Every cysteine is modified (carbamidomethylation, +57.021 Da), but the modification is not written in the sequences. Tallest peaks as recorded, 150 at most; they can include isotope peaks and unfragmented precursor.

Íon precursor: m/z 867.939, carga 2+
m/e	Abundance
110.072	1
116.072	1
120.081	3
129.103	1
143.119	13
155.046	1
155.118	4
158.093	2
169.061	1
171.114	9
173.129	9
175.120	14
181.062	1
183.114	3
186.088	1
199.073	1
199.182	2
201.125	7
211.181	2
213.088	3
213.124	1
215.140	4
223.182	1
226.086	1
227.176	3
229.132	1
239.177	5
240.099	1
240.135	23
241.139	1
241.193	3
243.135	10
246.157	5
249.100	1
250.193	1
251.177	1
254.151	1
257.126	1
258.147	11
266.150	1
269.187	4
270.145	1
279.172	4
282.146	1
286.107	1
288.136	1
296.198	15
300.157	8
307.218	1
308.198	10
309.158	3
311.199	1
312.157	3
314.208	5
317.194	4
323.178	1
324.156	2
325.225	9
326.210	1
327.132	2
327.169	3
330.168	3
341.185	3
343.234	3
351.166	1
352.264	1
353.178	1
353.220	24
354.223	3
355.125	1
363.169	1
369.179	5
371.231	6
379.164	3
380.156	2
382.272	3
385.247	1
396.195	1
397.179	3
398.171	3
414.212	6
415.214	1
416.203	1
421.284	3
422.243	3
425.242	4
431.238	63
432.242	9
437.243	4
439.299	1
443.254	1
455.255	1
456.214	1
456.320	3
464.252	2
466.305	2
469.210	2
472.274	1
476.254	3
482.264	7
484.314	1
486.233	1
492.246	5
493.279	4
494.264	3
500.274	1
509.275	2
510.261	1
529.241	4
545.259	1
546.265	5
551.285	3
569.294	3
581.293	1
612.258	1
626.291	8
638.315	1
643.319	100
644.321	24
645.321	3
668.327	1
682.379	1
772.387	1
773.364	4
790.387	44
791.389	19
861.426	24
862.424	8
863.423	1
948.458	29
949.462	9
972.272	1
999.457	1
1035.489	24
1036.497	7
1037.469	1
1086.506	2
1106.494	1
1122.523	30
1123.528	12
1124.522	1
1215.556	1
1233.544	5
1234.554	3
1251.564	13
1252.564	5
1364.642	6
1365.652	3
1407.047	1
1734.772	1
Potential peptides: {"GISILESSSAFPDNAAR": 0.99}
Chemical formula: C74H119N21O27 | Theoretical neutral mass: 1733.8584 Da | Explained intensity: 80% | Species: Homo sapiens | Measured neutral mass: 1733.863 Da
Assignments: 643.319 y6, 431.238 y4, 790.387 y7, 1122.523 y11, 948.458 y9, 1035.489 y10, 644.321 y6 isotope, 353.220 b4-H2O, 861.426 y8, 240.135 b3-H2O, 791.389 y7 isotope, 296.198 ISI-H2O internal, 175.120 y1, 143.119 a2, 1251.564 y12, 1123.528 y11 isotope, 258.147 b3, 243.135 LE internal, 432.242 y4 isotope, 173.129 IS-CO internal, 949.462 y9 isotope, 171.114 b2, 626.291 y12++, 862.424 y8 isotope, 201.125 IS internal, 1036.497 y10 isotope, 414.212 y4-NH3, 371.231 b4, 1364.642 y13, 1252.564 y12 isotope, 546.265 y5, 1233.544 y12-H2O, 314.208 ISI internal, 246.157 y2, 317.194 y3, 529.241 y5-NH3, 773.364 y7-NH3, 215.140 LE-CO internal, 456.320 a5, 227.176 IL internal, 183.114 IS-H2O internal, 398.171 PDNA internal, 354.223 b4-H2O isotope, 312.157 LES-H2O internal, 120.081 imm. F, 330.168 LES internal, 1234.554 y12-H2O isotope, 343.234 a4, 213.088 PD internal, 645.321 y6 2nd isotope, 1365.652 y13 isotope, 327.132 PDN internal, 199.182 IL-CO internal, 466.305 b5-H2O, 158.093 y1-NH3, 469.210 PDNAA internal, 241.139 b3-H2O isotope, 682.379 b7-H2O, 229.132 y2-NH3, 1124.522 y11 2nd isotope, 257.126 NAA internal, 443.254 SILE internal, 863.423 y8 2nd isotope, 186.088 NA internal, 415.214 y4-NH3 isotope, 484.314 b5

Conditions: The biological material was derived from Homo sapiens. Peptide fragmentation: HCD.